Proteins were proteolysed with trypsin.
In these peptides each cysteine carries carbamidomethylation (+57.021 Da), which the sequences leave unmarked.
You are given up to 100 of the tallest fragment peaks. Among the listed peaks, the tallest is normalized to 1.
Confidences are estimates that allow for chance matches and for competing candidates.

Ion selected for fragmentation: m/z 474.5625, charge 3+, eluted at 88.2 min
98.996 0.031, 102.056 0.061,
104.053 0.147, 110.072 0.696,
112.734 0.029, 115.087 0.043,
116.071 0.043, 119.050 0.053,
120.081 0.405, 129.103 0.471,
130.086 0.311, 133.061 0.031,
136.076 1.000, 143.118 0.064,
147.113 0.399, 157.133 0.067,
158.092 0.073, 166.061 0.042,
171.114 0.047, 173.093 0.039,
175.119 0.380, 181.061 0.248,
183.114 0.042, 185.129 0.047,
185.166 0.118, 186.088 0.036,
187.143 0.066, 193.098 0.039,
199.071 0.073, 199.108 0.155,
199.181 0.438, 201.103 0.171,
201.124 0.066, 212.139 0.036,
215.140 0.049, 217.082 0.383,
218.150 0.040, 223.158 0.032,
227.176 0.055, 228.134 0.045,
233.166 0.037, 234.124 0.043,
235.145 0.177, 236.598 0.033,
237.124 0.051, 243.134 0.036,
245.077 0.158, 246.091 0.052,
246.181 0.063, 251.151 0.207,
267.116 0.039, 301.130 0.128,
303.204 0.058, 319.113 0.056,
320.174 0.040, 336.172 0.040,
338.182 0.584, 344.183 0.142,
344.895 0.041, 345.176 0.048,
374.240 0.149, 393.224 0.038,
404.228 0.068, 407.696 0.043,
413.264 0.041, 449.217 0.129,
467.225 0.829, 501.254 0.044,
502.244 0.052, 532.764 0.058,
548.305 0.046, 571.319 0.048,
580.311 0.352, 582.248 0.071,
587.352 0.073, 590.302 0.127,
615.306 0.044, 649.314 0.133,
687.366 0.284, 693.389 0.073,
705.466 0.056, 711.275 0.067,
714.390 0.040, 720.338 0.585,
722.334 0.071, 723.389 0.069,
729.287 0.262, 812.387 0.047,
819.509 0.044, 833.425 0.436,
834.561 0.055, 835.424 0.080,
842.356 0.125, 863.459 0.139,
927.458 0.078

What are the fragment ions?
[(102.06, "immonium E"), (104.05, "immonium M"), (110.07, "immonium H"), (136.08, "immonium Y"), (158.09, "y1-NH3"), (175.12, "y1"), (199.18, "II-CO internal"), (215.14, "EI-CO internal"), (217.08, "a2"), (227.18, "II internal"), (243.13, "EI internal"), (245.08, "b2"), (251.15, "IH internal"), (320.17, "y2-H2O"), (338.18, "y2"), (449.22, "y3-H2O"), (467.23, "y3"), (532.76, "y8^2+"), (580.31, "y4"), (582.25, "b5"), (693.39, "y5"), (711.28, "b6-H2O"), (729.29, "b6"), (863.46, "y7-CH4SO"), (927.46, "y7")]

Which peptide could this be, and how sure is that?
DEIHSM[+15.9949]IIEYR
Estimated probability: 99%

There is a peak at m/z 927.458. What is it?
Peak m/z 927.458 -> y7: the last 7 residues (SMIIEYR), charge 1+.

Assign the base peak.
Assignment for m/z 136.076: immonium Y, i.e. the immonium ion of tyrosine.

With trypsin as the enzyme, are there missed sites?
No site was missed.